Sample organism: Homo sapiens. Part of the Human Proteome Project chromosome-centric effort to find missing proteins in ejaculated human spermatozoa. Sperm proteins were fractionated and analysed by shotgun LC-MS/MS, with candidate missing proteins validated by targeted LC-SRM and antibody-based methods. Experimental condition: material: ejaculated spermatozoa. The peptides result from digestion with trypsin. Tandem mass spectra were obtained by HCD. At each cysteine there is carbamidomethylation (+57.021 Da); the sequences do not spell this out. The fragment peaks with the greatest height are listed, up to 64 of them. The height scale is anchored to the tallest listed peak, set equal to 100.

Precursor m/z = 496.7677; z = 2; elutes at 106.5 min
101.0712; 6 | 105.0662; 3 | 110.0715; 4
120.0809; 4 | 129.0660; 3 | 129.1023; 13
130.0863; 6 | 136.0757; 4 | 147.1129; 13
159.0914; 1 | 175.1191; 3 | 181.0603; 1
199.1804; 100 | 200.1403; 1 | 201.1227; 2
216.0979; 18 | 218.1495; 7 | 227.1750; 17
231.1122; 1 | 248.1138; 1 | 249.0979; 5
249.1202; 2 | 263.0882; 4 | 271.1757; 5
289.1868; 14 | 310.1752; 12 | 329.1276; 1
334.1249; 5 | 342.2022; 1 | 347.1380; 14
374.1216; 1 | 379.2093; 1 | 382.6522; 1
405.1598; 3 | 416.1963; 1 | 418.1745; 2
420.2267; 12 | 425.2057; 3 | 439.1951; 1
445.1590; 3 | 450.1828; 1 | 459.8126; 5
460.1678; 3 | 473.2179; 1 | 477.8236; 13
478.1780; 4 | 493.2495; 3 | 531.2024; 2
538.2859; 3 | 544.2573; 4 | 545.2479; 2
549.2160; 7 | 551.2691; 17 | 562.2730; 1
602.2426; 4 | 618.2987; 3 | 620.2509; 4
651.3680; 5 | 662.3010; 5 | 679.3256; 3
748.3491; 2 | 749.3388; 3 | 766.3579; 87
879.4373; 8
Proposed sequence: LISQMMAAK
Chance of being right: 99%
Modified residues: none | Calculated mass: 991.5195 Da | Backbone bonds with an ion: 8 of 8 | Source protein: IQ domain-containing protein N (IQCN, Q9H0B3) | Location: 123-131 | Protein's organism: Homo sapiens | Neutral mass: 991.521 Da
Interpreted peaks: y1 at 147.1129; y2 at 218.1495; y3 at 289.1868; y4 at 420.2267; y5 at 551.2691; y6 at 679.3256; y7 at 766.3579; y8 at 879.4373; b2 at 227.1750; y1-H2O at 129.1023; y1-NH3 at 130.0863; y2-H2O at 200.1403; y2-NH3 at 201.1227; y3-H2O at 271.1757; y6-NH3 at 662.3010; y7-H2O at 748.3491; a2 at 199.1804; SQ internal at 216.0979; MM internal at 263.0882; SQM-H2O internal at 329.1276; MMA internal at 334.1249; SQM internal at 347.1380; MMAA internal at 405.1598; SQMM internal at 478.1780; imm Q at 101.0712